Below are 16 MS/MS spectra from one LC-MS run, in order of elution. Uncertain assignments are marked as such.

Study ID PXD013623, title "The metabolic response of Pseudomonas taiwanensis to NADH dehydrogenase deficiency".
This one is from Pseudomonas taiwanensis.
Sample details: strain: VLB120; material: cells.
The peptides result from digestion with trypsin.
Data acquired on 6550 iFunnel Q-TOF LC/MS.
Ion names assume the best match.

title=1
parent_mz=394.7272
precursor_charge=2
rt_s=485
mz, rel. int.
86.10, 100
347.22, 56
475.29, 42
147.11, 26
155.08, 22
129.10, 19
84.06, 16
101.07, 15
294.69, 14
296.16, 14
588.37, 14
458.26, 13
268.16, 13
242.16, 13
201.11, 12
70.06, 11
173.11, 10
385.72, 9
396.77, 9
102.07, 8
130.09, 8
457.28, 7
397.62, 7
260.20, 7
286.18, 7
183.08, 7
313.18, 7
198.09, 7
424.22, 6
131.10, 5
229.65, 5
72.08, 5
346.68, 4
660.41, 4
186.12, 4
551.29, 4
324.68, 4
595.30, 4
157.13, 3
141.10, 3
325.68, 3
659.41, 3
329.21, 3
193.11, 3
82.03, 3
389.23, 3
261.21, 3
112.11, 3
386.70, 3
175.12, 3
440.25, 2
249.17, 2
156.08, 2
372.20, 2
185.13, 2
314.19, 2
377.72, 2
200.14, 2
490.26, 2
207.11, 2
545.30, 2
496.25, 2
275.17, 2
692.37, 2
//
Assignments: 147.11 (y(1)); 260.20 (y(2)); 347.22 (y(3)); 475.29 (y(4)); 588.37 (y(5)); 294.69 (y(5)^2); 659.41 (y(6)); 130.09 (y(1)-NH3); 329.21 (y(3)-H2O); 457.28 (y(4)-H2O); 458.26 (y(4)-NH3); 183.08 (b(2)-H2O); 296.16 (b(3)-H2O); 424.22 (b(4)-H2O); 286.18 (a(3)); 385.72 (precursor-H2O^2); 157.13 (int(AI-CO)); 185.13 (int(AI)); 86.10 (imm(L/I)); 101.07 (imm(Q))
Hits:
1) EAIQSLK | 0.99
Mods: none; Theoretical neutral mass: 787.4440 Da; Cleavages seen: 6 of 6; Protein's organism: Pseudomonas taiwanensis; Neutral mass: 787.440 Da

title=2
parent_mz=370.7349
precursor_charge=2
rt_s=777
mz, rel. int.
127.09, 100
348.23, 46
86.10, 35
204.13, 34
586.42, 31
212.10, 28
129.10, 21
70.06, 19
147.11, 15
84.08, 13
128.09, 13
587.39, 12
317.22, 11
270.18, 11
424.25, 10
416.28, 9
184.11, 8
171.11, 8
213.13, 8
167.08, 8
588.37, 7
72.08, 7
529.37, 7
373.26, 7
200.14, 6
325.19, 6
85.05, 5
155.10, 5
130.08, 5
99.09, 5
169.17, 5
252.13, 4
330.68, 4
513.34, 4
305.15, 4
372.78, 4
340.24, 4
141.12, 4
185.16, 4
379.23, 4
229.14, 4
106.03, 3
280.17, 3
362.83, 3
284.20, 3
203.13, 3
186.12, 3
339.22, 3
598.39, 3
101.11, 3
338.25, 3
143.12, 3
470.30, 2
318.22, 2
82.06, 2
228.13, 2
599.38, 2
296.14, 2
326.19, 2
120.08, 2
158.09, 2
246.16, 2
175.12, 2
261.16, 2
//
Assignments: 317.22 (y(3)); 416.28 (y(4)); 513.34 (y(5)); 228.13 (b(2)); 325.19 (b(3)); 424.25 (b(4)); 129.10 (y(1)-H2O); 130.08 (y(1)-NH3); 200.14 (a(2)); 70.06 (imm(P)); 72.08 (imm(V)); 84.08 (imm(K-NH3)); 86.10 (imm(L/I)); 101.11 (imm(K))
Hits:
1) LNPVGLK | 0.60
Neutral mass: 739.455 Da

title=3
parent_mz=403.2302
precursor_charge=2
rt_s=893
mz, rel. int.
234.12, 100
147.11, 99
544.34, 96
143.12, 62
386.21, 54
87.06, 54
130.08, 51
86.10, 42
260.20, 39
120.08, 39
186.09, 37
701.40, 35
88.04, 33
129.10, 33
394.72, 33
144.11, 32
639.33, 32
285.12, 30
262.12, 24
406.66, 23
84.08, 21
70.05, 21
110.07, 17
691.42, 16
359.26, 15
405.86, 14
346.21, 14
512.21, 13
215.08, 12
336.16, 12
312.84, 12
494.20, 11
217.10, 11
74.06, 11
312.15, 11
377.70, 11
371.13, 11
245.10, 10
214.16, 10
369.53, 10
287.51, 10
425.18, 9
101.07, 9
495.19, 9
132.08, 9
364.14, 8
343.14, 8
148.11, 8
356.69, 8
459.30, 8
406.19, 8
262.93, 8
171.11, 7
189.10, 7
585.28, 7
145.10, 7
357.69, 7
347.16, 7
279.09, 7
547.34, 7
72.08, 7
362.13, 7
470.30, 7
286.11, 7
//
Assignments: 260.20 (y(2)); 359.26 (y(3)); 544.34 (y(5)); 691.42 (y(6)); 346.21 (y(6)^2); 262.12 (b(2)); 129.10 (y(1)-H2O); 470.30 (y(4)-NH3); 87.06 (a(1)); 234.12 (a(2)); 394.72 (precursor-NH3^2); 72.08 (imm(V)); 84.08 (imm(K-NH3)); 86.10 (imm(L/I)); 101.07 (imm(Q)); 120.08 (imm(F))
Hits:
1) NFGQVLK | 0.90
Mods: none; Theoretical neutral mass: 804.4494 Da; Cleavages seen: 4 of 6; Protein's organism: Pseudomonas taiwanensis; Neutral mass: 804.446 Da

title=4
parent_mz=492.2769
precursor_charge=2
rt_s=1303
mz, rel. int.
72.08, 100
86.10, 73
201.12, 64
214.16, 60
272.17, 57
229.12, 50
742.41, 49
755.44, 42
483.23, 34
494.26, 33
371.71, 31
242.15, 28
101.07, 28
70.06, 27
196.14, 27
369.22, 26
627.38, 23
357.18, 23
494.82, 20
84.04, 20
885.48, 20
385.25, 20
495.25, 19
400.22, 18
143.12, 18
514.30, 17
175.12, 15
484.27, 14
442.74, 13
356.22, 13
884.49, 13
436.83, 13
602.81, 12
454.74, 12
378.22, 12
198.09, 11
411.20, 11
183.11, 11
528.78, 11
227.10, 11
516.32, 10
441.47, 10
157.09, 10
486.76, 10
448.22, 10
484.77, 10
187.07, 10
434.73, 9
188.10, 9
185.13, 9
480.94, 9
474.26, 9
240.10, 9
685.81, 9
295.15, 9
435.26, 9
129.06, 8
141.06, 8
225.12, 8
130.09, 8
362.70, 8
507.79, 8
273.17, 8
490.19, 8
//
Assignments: 175.12 (y(1)); 272.17 (y(2)); 385.25 (y(3)); 514.30 (y(4)); 627.38 (y(5)); 755.44 (y(6)); 378.22 (y(6)^2); 884.49 (y(7)); 442.74 (y(7)^2); 229.12 (b(2)); 357.18 (b(3)); 369.22 (y(6)-H2O^2); 356.22 (int(LEL)); 70.06 (imm(P)); 72.08 (imm(V)); 84.04 (imm(E-H2O)); 86.10 (imm(L/I)); 101.07 (imm(Q))
Hits:
1) VEQLELPR | 0.99
Mods: none; Theoretical neutral mass: 982.5447 Da; Cleavages seen: 7 of 7; Protein's organism: Pseudomonas taiwanensis; Neutral mass: 982.539 Da

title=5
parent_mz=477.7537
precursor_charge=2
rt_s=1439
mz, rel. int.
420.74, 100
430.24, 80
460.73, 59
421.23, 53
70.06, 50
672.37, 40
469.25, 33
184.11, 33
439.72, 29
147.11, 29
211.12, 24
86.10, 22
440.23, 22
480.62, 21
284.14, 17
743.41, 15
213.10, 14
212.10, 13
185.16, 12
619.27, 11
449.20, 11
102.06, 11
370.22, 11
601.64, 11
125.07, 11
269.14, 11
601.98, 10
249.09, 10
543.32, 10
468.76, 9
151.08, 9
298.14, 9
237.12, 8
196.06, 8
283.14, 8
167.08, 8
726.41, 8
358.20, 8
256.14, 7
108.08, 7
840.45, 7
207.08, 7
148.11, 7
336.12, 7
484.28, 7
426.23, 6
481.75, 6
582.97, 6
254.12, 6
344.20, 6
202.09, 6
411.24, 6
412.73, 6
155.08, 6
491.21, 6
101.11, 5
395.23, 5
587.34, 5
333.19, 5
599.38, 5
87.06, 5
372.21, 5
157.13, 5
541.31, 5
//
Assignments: 147.11 (y(1)); 333.19 (y(2)); 430.24 (y(3)); 543.32 (y(4)); 672.37 (y(5)); 743.41 (y(6)); 372.21 (y(6)^2); 840.45 (y(7)); 420.74 (y(7)^2); 212.10 (b(2)); 283.14 (b(3)); 87.06 (a(1)); 184.11 (a(2)); 468.76 (precursor-H2O^2); 469.25 (precursor-NH3^2); 256.14 (int(PW-CO)); 284.14 (int(PW)); 298.14 (int(PAE)); 70.06 (imm(P)); 86.10 (imm(L/I)); 102.06 (imm(E)); 148.11 (y(1) isotope)
Hits:
1) NPAELPWK | 0.99
Mods: none; Theoretical neutral mass: 953.4971 Da; Cleavages seen: 7 of 7; Protein's organism: Pseudomonas taiwanensis; Neutral mass: 953.493 Da

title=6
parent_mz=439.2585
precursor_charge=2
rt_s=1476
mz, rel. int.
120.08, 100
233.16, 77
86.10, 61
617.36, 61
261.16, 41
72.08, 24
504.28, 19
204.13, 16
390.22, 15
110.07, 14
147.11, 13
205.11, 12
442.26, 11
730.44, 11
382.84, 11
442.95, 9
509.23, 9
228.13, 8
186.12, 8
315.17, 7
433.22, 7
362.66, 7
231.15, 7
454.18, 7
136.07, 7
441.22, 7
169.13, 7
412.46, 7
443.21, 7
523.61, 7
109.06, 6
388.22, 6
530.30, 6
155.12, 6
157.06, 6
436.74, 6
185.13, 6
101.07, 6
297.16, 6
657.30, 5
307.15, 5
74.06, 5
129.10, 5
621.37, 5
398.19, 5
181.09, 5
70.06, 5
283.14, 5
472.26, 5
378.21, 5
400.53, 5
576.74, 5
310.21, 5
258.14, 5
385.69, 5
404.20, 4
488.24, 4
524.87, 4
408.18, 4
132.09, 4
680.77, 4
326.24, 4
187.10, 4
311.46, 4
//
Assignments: 147.11 (y(1)); 204.13 (y(2)); 504.28 (y(5)); 617.36 (y(6)); 730.44 (y(7)); 261.16 (b(2)); 129.10 (y(1)-H2O); 186.12 (y(2)-H2O); 233.16 (a(2)); 228.13 (int(LN)); 297.16 (int(LNS-H2O)); 315.17 (int(LNS)); 72.08 (imm(V)); 86.10 (imm(L/I)); 120.08 (imm(F))
Hits:
1) FLLNSVGK | 0.95
Mods: none; Theoretical neutral mass: 876.5069 Da; Cleavages seen: 5 of 7; Protein's organism: Pseudomonas taiwanensis; Neutral mass: 876.502 Da

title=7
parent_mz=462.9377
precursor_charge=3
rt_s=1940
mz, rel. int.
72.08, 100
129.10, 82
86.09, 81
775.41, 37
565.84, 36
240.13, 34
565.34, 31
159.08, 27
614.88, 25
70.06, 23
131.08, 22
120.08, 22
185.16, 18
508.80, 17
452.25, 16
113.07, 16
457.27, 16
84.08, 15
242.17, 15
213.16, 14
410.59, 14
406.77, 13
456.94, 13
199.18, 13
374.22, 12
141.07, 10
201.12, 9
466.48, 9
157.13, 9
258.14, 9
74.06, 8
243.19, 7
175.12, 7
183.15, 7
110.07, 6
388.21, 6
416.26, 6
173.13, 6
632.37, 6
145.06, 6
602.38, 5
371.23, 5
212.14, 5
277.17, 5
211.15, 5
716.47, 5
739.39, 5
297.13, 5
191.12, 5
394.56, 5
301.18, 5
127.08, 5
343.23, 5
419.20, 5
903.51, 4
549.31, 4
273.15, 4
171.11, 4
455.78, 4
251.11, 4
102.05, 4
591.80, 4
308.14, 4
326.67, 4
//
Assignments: 175.12 (y(1)); 549.31 (y(4)); 775.41 (y(6)); 388.21 (y(6)^2); 903.51 (y(7)); 452.25 (y(7)^2); 508.80 (y(8)^2); 565.34 (y(9)^2); 614.88 (y(10)^2); 159.08 (b(2)); 258.14 (b(3)); 371.23 (b(4)); 141.07 (b(2)-H2O); 240.13 (b(3)-H2O); 131.08 (a(2)); 343.23 (a(4)); 456.94 (precursor-H2O^3); 457.27 (precursor-NH3^3); 173.13 (int(TV-CO)); 185.16 (int(VL-CO)); 201.12 (int(TV)); 213.16 (int(VL)); 70.06 (imm(P)); 72.08 (imm(V)); 74.06 (imm(T)); 84.08 (imm(K-NH3)); 86.09 (imm(L/I)); 120.08 (imm(F)); 565.84 (y(9)^2 isotope)
Hits:
1) GTVLIKPEQFVR | 0.99
Mods: none; Theoretical neutral mass: 1385.8031 Da; Cleavages seen: 7 of 11; Protein's organism: Pseudomonas taiwanensis; Neutral mass: 1385.791 Da

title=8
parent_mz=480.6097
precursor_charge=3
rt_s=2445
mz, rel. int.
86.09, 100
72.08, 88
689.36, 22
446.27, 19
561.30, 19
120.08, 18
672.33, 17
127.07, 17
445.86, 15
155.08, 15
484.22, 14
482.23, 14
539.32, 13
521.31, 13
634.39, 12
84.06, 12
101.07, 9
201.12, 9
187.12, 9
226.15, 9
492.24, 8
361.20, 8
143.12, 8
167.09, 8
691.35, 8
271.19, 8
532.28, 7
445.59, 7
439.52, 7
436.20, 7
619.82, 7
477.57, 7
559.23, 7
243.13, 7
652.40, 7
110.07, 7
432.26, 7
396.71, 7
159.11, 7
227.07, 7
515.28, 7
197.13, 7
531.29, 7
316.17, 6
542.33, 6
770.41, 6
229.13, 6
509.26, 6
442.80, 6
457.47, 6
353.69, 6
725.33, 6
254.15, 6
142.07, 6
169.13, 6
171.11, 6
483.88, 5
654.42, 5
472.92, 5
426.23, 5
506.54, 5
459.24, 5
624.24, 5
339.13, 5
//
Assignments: 446.27 (y(4)); 561.30 (y(5)); 689.36 (y(6)); 155.08 (b(2)); 254.15 (b(3)); 426.23 (b(5)); 539.32 (b(6)); 652.40 (b(7)); 672.33 (y(6)-NH3); 770.41 (y(7)-H2O); 521.31 (b(6)-H2O); 634.39 (b(7)-H2O); 226.15 (a(3)); 143.12 (int(VA-CO)); 171.11 (int(VA)); 72.08 (imm(V)); 86.09 (imm(L/I)); 101.07 (imm(Q))
Hits:
1) GPVATILVQDGTLR | 0.99
Mods: none; Theoretical neutral mass: 1438.8144 Da; Cleavages seen: 8 of 13; Protein's organism: Pseudomonas taiwanensis; Neutral mass: 1438.807 Da

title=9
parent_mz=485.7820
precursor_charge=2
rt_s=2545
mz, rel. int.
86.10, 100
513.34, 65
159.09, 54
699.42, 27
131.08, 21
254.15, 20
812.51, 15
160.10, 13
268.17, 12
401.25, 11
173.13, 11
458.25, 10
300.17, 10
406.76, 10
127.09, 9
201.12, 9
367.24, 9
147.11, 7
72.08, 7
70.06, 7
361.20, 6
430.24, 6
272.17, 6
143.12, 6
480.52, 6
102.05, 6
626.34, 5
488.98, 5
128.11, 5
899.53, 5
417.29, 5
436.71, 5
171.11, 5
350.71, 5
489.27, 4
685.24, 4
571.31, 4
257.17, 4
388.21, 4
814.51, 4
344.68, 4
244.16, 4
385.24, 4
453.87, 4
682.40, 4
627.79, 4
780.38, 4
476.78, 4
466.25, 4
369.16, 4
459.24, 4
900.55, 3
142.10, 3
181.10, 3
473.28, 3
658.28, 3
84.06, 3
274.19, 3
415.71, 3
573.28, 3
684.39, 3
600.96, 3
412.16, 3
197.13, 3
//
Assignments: 147.11 (y(1)); 513.34 (y(5)); 257.17 (y(5)^2); 699.42 (y(6)); 812.51 (y(7)); 406.76 (y(7)^2); 899.53 (y(8)); 458.25 (b(4)); 682.40 (y(6)-NH3); 254.15 (b(3)-H2O); 131.08 (a(2)); 244.16 (a(3)); 430.24 (a(4)); 476.78 (precursor-H2O^2); 143.12 (int(GL-CO)); 171.11 (int(GL)); 173.13 (int(SL-CO)); 201.12 (int(SL)); 268.17 (int(PGL)); 300.17 (int(LW)); 367.24 (int(PGLV)); 70.06 (imm(P)); 72.08 (imm(V)); 86.10 (imm(L/I))
Hits:
1) ASLWPGLVK | 0.85
Mods: none; Theoretical neutral mass: 969.5648 Da; Cleavages seen: 5 of 8; Protein's organism: Pseudomonas taiwanensis; Neutral mass: 969.549 Da

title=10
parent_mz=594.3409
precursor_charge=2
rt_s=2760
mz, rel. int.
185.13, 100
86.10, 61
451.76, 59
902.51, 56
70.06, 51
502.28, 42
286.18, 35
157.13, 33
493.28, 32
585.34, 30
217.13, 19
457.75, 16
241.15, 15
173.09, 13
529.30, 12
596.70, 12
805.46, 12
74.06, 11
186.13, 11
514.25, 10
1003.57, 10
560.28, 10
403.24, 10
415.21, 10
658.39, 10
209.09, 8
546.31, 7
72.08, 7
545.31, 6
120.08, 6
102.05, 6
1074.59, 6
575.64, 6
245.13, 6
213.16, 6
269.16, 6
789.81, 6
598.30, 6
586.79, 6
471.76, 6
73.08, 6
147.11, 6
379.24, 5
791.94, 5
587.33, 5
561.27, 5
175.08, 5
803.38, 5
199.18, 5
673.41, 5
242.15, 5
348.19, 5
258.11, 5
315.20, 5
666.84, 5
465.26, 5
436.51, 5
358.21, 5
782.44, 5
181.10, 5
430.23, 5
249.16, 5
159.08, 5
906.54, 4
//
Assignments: 545.31 (y(4)); 658.39 (y(5)); 805.46 (y(6)); 403.24 (y(6)^2); 902.51 (y(7)); 451.76 (y(7)^2); 1003.57 (y(8)); 502.28 (y(8)^2); 1074.59 (y(9)); 185.13 (b(2)); 286.18 (b(3)); 493.28 (y(8)-H2O^2); 157.13 (a(2)); 585.34 (precursor-H2O^2); 173.09 (int(AT)); 217.13 (int(PF-CO)); 242.15 (int(QL)); 245.13 (int(PF)); 258.11 (int(EQ)); 358.21 (int(PFL)); 70.06 (imm(P)); 74.06 (imm(T)); 86.10 (imm(L/I)); 102.05 (imm(E)); 120.08 (imm(F))
Hits:
1) IATPFLEQLR | 0.99
Mods: none; Theoretical neutral mass: 1186.6710 Da; Cleavages seen: 6 of 9; Protein's organism: Pseudomonas taiwanensis; Neutral mass: 1186.667 Da

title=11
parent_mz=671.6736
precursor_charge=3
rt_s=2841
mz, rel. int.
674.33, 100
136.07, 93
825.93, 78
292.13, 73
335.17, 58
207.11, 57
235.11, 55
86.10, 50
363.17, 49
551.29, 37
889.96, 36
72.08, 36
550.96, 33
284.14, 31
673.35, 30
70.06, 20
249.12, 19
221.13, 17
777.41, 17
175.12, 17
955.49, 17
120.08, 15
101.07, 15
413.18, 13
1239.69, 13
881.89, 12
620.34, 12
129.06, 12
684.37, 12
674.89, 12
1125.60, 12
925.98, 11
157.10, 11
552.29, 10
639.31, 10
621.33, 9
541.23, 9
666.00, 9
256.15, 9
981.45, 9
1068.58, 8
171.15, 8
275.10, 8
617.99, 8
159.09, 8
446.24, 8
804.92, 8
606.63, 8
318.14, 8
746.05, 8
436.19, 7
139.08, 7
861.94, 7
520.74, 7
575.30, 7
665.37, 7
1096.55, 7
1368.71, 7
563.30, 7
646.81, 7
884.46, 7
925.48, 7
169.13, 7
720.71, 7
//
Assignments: 175.12 (y(1)); 884.46 (y(7)); 955.49 (y(8)); 1068.58 (y(9)); 1125.60 (y(10)); 563.30 (y(10)^2); 684.37 (y(12)^2); 777.41 (y(13)^2); 825.93 (y(14)^2); 889.96 (y(16)^2); 925.48 (y(17)^2); 235.11 (b(2)); 292.13 (b(3)); 363.17 (b(4)); 207.11 (a(2)); 335.17 (a(4)); 666.00 (precursor-NH3^3); 129.06 (int(AG)); 256.15 (int(PW-CO)); 284.14 (int(PW)); 413.18 (int(PWE)); 70.06 (imm(P)); 86.10 (imm(L/I)); 101.07 (imm(Q)); 136.07 (imm(Y)); 159.09 (imm(W)); 925.98 (y(17)^2 isotope)
Hits:
1) YAGAPWELGLAETHQTLR | 0.99
Mods: none; Theoretical neutral mass: 2012.0116 Da; Cleavages seen: 11 of 17; Protein's organism: Pseudomonas taiwanensis; Neutral mass: 2011.999 Da

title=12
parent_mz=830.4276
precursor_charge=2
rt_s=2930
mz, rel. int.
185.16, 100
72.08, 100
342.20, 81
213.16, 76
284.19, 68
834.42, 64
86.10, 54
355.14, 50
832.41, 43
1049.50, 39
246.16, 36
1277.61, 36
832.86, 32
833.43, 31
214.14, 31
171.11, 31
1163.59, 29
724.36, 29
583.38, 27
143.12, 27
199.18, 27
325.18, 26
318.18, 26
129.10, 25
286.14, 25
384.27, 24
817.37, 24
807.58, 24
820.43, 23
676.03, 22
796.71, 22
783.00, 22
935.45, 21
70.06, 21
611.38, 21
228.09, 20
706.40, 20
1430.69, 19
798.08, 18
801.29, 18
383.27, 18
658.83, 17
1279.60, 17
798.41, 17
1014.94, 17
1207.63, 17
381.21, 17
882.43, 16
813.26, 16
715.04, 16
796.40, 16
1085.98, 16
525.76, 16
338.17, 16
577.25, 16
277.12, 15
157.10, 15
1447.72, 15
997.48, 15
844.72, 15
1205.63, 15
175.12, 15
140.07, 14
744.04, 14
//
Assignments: 175.12 (y(1)); 246.16 (y(2)); 820.43 (y(7)); 935.45 (y(8)); 1049.50 (y(9)); 1277.61 (y(11)); 1447.72 (y(13)); 724.36 (y(13)^2); 213.16 (b(2)); 284.19 (b(3)); 383.27 (b(4)); 611.38 (b(6)); 1430.69 (y(13)-NH3); 185.16 (a(2)); 583.38 (a(6)); 286.14 (int(AVD)); 72.08 (imm(V)); 86.10 (imm(L/I))
Hits:
1) VIAVDINDDQLAFAR | 0.90
Mods: none; Theoretical neutral mass: 1658.8628 Da; Cleavages seen: 8 of 14; Protein's organism: Pseudomonas taiwanensis; Neutral mass: 1658.841 Da

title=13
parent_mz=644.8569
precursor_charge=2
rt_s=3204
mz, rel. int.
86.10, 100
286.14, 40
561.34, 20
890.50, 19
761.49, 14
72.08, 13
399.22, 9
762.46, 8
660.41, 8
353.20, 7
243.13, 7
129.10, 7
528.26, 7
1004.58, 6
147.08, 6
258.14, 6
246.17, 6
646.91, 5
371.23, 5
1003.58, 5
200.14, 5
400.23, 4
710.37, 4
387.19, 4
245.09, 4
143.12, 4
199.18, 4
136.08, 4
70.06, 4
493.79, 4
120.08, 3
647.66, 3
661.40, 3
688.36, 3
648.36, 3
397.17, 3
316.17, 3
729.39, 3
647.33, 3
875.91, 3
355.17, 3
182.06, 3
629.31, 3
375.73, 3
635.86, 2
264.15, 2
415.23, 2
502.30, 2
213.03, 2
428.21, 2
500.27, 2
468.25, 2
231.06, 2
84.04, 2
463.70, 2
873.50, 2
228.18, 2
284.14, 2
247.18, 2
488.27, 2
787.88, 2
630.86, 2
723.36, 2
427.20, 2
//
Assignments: 561.34 (y(5)); 660.41 (y(6)); 890.50 (y(8)); 1003.58 (y(9)); 502.30 (y(9)^2); 286.14 (b(3)); 399.22 (b(4)); 528.26 (b(5)); 629.31 (b(6)); 129.10 (y(1)-H2O); 493.79 (y(9)-NH3^2); 710.37 (b(7)-H2O); 258.14 (a(3)); 371.23 (a(4)); 500.27 (a(5)); 635.86 (precursor-H2O^2); 243.13 (int(LE)); 316.17 (int(PAF)); 70.06 (imm(P)); 72.08 (imm(V)); 84.04 (imm(E-H2O)); 86.10 (imm(L/I)); 120.08 (imm(F))
Hits:
1) GDILETVPAFVK | 0.90
Mods: none; Theoretical neutral mass: 1287.7075 Da; Cleavages seen: 5 of 11; Protein's organism: Pseudomonas taiwanensis; Neutral mass: 1287.699 Da

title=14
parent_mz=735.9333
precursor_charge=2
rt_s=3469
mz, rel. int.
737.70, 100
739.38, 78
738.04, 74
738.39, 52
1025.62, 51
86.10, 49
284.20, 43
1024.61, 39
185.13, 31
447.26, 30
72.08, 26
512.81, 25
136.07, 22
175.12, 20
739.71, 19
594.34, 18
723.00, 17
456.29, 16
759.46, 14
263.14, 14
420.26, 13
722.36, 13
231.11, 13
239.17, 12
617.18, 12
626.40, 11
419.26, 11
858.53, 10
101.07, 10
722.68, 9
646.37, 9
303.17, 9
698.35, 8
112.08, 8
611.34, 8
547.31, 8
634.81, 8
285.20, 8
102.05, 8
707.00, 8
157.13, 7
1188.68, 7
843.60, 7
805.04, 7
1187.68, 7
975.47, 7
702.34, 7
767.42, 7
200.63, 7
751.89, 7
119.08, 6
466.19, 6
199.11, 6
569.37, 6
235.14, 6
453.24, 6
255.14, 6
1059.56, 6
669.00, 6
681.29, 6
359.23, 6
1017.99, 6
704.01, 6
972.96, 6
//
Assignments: 175.12 (y(1)); 359.23 (y(3)); 456.29 (y(4)); 569.37 (y(5)); 626.40 (y(6)); 1024.61 (y(10)); 512.81 (y(10)^2); 1187.68 (y(11)); 594.34 (y(11)^2); 185.13 (b(2)); 284.20 (b(3)); 447.26 (b(4)); 157.13 (a(2)); 419.26 (a(4)); 72.08 (imm(V)); 86.10 (imm(L/I)); 136.07 (imm(Y)); 1188.68 (y(11) isotope)
Hits:
1) LAVYPSTIGLPALR | 0.99
Mods: none; Theoretical neutral mass: 1469.8606 Da; Cleavages seen: 8 of 13; Protein's organism: Pseudomonas taiwanensis; Neutral mass: 1469.852 Da

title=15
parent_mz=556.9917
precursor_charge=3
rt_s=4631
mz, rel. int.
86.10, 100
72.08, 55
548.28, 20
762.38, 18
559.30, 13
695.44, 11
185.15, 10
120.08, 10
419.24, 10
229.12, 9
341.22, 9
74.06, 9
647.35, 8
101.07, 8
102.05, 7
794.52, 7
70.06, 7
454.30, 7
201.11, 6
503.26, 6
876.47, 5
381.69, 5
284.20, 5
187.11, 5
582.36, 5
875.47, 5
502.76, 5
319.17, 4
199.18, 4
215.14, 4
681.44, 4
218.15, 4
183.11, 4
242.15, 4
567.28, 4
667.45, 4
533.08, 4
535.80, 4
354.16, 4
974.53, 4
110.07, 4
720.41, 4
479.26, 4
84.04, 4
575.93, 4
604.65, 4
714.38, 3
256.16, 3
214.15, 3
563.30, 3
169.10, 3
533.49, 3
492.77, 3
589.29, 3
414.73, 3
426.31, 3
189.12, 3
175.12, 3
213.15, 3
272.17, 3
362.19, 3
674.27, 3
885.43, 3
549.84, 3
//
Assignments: 175.12 (y(1)); 272.17 (y(2)); 419.24 (y(3)); 548.28 (y(4)); 647.35 (y(5)); 762.38 (y(6)); 381.69 (y(6)^2); 875.47 (y(7)); 974.53 (y(8)); 341.22 (b(3)); 454.30 (b(4)); 695.44 (b(7)); 794.52 (b(8)); 479.26 (y(8)-NH3^2); 426.31 (a(4)); 667.45 (a(7)); 284.20 (int(IIG)); 70.06 (imm(P)); 72.08 (imm(V)); 84.04 (imm(E-H2O)); 86.10 (imm(L/I)); 101.07 (imm(Q)); 102.05 (imm(E)); 120.08 (imm(F))
Hits:
1) IVQIIGAVIDVEFPR | 0.99
Mods: none; Theoretical neutral mass: 1667.9610 Da; Cleavages seen: 10 of 14; Protein's organism: Pseudomonas taiwanensis; Neutral mass: 1667.953 Da

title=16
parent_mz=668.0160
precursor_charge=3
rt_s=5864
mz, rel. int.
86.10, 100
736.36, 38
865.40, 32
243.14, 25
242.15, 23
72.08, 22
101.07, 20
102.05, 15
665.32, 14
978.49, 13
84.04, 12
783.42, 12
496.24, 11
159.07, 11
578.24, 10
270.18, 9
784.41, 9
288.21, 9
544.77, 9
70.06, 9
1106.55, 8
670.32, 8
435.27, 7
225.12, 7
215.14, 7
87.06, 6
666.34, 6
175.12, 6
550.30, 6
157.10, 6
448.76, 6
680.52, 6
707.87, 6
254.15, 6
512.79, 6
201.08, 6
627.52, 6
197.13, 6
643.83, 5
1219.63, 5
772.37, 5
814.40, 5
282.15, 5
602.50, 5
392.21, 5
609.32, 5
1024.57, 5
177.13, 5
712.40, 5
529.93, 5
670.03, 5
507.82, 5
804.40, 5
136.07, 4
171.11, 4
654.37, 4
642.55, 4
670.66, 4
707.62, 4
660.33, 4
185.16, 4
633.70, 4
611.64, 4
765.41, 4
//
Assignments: 175.12 (y(1)); 288.21 (y(2)); 435.27 (y(3)); 550.30 (y(4)); 665.32 (y(5)); 736.36 (y(6)); 865.40 (y(7)); 978.49 (y(8)); 1106.55 (y(9)); 1219.63 (y(10)); 783.42 (b(8)); 1024.57 (b(10)); 544.77 (y(9)-H2O^2); 225.12 (b(2)-H2O); 282.15 (b(3)-H2O); 496.24 (b(5)-H2O); 609.32 (b(6)-H2O); 666.34 (b(7)-H2O); 765.41 (b(8)-H2O); 102.05 (a(1)); 215.14 (a(2)); 157.10 (int(GV)); 201.08 (int(EA)); 242.15 (int(LQ)); 270.18 (int(VLG)); 72.08 (imm(V)); 84.04 (imm(E-H2O)); 86.10 (imm(L/I)); 101.07 (imm(Q))
Hits:
1) ELGDVLGVLQLEADDFLR | 0.99
Mods: none; Theoretical neutral mass: 2001.0419 Da; Cleavages seen: 10 of 17; Protein's organism: Pseudomonas taiwanensis; Neutral mass: 2001.026 Da